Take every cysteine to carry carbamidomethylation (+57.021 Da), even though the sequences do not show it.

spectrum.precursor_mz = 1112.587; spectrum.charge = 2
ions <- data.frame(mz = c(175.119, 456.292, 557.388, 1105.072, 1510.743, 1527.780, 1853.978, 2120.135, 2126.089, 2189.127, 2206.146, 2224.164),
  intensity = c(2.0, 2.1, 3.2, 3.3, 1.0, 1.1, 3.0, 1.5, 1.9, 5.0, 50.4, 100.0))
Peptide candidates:
* QLEVLNGPAQSGSPSSDLLRR (60%)
* anything else (40%)
Identified fragments:
- precursor, 2224.164
- y4, 557.388
- y18, 1853.978
- y1, 175.119
- y15, 1527.780
- y15-NH3, 1510.743

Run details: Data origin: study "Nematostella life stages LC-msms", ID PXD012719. Origin (species): Nematostella vectensis. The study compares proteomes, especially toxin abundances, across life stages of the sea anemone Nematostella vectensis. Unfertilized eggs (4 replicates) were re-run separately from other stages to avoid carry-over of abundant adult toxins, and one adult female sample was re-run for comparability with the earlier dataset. The digesting enzyme was trypsin. Spectra were acquired on Q Exactive. The software merged each recognised isotope cluster into one peak at charge 1.